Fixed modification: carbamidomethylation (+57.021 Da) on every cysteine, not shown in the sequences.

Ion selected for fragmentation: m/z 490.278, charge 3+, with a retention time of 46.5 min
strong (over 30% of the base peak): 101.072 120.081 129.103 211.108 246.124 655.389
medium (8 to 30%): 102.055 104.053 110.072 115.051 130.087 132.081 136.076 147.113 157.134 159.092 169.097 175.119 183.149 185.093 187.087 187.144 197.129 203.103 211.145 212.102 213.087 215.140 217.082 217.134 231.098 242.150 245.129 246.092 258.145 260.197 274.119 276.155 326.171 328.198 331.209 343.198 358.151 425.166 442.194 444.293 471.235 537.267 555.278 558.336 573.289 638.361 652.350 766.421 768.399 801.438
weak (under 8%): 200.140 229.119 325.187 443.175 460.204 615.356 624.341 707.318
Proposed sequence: QTETLLQPNIGVR - very strong
PTMs: none
Chemical formula: C63H109N19O21
Calculated monoisotopic mass: 1467.8045 Da
Bonds covered: 7 of 12
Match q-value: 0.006
Source protein: Endophilin-B1-like isoform X1 (LOC116304926, A0A6P8IU63)
Residues: 74-86
Order not shown by the fragments: Q1-T4, L6-Q7, G11-V12
Explained peaks: a1 at 101.072, imm E at 102.055, y1 at 175.119, b2-H2O at 212.102, b2-NH3 at 213.087, int PNI at 325.187, y6^2 at 328.198, y3 at 331.209, b4-H2O at 442.194, b4-NH3 at 443.175, y4 at 444.293, b4 at 460.204, b5-H2O at 555.278, y5 at 558.336, b5 at 573.289, y6-NH3 at 638.361, y6 at 655.389, y7-NH3 at 766.421

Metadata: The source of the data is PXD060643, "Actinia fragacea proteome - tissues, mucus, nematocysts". The sample comes from Actinia fragacea. Conditions of this sample: extract: SDT buffer protein extract, trypsin digest. The digestion used trypsin. Acquired on Q Exactive HF with HCD.